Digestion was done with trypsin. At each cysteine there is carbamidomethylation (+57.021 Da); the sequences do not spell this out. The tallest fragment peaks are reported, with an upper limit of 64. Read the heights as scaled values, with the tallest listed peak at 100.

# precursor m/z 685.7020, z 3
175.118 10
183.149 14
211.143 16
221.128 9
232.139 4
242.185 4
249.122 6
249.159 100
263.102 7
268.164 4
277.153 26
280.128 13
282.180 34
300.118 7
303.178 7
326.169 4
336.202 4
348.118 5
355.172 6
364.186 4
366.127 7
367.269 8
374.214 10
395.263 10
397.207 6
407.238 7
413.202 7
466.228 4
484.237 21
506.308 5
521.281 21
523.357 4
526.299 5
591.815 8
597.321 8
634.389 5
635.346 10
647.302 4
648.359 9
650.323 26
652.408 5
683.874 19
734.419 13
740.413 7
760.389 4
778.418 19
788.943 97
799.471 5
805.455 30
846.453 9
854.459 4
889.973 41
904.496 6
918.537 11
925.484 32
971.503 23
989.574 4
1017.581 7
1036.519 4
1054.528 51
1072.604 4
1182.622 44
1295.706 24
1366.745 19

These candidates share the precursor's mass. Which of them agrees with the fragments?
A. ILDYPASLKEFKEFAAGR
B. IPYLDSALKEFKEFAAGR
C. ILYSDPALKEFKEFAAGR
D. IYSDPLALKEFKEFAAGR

IYSDPLALKEFKEFAAGR (D). Matched b and y ions per candidate: 15 for A, 18 for B, 17 for C and 23 for D.

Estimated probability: 0.99
Peak identities: 249.159 [a(2)], 788.943 [y(14)^2+], 1054.528 [y(9)], 1182.622 [y(10)], 889.973 [y(16)^2+], 282.180 [int PLA], 925.484 [y(8)], 650.323 [y(6)], 277.153 [b(2)], 1295.706 [y(11)], 971.503 [y(17)^2+], 521.281 [y(5)], 1366.745 [y(12)], 778.418 [y(7)], 683.874 [y(12)^2+], 211.143 [int PL], 183.149 [int PL-CO], 175.118 [y(1)], 374.214 [y(4)], 395.263 [int PLAL], 648.359 [y(11)^2+], 846.453 [y(15)^2+], 591.815 [y(10)^2+], 300.118 [int SDP], 740.413 [y(13)^2+], 413.202 [int SDPL], 303.178 [y(3)], 366.127 [int YSD], 397.207 [int DPLA], 348.118 [int YSD-H2O], 1036.519 [y(9)-H2O], 523.357 [int PLALK], 232.139 [y(2)], 760.389 [b(7)], 326.169 [int DPL], 364.186 [b(3)], 242.185 [int LK]